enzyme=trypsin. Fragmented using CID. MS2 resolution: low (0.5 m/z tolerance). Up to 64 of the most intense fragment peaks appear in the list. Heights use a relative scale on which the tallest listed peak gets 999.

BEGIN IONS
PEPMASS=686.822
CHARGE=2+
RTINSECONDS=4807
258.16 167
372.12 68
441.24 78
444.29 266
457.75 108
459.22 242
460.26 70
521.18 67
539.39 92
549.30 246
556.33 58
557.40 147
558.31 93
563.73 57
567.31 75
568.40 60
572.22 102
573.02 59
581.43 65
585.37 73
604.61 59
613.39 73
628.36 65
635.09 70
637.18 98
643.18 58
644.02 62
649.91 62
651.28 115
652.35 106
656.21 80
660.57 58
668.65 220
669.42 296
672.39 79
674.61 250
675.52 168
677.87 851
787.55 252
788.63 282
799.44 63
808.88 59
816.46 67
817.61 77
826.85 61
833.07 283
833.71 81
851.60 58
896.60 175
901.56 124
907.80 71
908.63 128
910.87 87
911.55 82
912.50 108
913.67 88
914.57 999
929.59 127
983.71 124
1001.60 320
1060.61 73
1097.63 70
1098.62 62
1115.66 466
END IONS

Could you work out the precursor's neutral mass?
(m/z − 1.00728) × 2 = 1371.629 Da.

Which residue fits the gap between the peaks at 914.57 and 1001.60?
Delta = 87.03; match: serine (S) (residue mass 87.03).

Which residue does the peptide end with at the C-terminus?
R, that is, arginine.

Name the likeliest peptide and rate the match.
AWNSPEMIMQR(+10.01)
Posterior probability: 99%

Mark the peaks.
b2+ (258.16), b3+ (372.12), b4-H2O+ (441.24), y3+ (444.29), y7++ (457.75), b4+ (459.22), b4+ iso1 (460.26), y4-H2O+ or b5-NH3+ (539.39), b5+ (556.33), y4+ (557.40), p-H2O++ (677.87), b7+ (816.46), y6+ (817.61), a8+ (901.56), b8-H2O+ (911.55), b8-NH3+ (912.50), y7+ (914.57), b8+ (929.59), y8+ (1001.60), b9+ (1060.61), y9-H2O+ (1097.63), y9+ (1115.66)